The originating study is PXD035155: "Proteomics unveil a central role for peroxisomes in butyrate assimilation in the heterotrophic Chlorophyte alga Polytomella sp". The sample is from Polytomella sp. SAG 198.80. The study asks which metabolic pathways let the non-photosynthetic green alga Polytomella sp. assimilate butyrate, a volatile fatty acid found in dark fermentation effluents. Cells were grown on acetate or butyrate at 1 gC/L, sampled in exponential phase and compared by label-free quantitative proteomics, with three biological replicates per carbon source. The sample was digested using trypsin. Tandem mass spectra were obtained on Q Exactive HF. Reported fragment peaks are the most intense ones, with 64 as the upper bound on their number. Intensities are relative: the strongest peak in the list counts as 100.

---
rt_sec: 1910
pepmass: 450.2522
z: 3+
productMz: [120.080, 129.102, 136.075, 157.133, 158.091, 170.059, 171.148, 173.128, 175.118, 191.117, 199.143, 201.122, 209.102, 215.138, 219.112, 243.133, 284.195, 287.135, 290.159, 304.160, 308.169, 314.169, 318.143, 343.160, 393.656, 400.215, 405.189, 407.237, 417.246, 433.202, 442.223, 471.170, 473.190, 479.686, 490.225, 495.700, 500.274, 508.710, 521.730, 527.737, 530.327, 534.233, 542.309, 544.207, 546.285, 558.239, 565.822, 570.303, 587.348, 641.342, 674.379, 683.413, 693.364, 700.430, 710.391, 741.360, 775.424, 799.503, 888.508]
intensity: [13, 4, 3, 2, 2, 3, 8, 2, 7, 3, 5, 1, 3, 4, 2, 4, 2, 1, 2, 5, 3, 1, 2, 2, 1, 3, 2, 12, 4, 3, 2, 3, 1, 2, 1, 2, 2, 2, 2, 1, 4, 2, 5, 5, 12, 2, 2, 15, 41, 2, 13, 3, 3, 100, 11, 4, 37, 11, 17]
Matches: {"FALEITKLEER": "very strong"}
PTMs: none; Monoisotopic mass: 1347.7398 Da; Intensity explained: 29%; Cleavages seen: 8 of 10; Observed mass: 1347.735 Da; Order not shown by the fragments: F1-A2, L3-E4
Fragment assignments: 175.118 (y1), 304.160 (y2), 433.202 (y3), 546.285 (y4), 674.379 (y5), 775.424 (y6), 888.508 (y7), 565.822 (y9++), 219.112 (b2), 158.091 (y1-NH3), 287.135 (y2-NH3), 500.274 (y8-H2O++), 191.117 (a2), 314.169 (internal ALE), 120.080 (Imm-F)